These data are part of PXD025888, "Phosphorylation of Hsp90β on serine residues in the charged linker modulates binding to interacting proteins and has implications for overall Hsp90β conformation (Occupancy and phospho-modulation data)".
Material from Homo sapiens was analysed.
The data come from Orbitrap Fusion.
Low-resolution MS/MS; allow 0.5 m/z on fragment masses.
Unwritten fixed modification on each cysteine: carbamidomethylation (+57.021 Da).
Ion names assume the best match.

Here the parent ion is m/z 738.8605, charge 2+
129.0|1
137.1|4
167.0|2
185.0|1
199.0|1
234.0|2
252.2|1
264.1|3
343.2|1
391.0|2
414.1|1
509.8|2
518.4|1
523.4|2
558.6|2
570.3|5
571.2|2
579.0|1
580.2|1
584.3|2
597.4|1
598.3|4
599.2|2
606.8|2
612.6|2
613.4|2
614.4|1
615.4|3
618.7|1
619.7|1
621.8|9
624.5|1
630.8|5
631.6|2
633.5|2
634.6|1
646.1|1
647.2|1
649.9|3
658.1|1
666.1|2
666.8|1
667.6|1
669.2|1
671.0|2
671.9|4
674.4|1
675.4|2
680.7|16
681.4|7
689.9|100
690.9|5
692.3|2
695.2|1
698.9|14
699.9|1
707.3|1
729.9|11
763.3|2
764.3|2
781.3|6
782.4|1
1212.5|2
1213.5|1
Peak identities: 264.1: b2 +R[Label:13C(6)15N(4)]P, 615.4: b6, 137.1: y1-H2O, 764.3: y8-H3PO4, 606.8: y13-H3PO4^2, 781.3: b8-H3PO4, 689.9: parent-H3PO4^2, 729.9: parent-H2O^2, 782.4: b8-H3PO4 iso1
Interpretation: R[Label:13C(6)15N(4)]PAGGR[Label:13C(6)15N(4)]PS[Phospho]PSAMGK[Label:13C(6)15N(2)]
Confidence: fairly high, 85%
Also possible: R[Label:13C(6)15N(4)]PAGGR[Label:13C(6)15N(4)]PSPS[Phospho]AMGK[Label:13C(6)15N(2)] - very low, 10%
The peaks do not settle the modification site.
Modifications: a heavy SILAC label on R1, a heavy SILAC label on R6, phosphorylation on S8 and a heavy SILAC label on K14; Source protein: La-related protein 4B (LARP4B, Q92615); Residues: 711-724; Observed mass: 1475.706 Da; Residues whose order the peaks leave open: R1-P2, A3-R6, P7-K14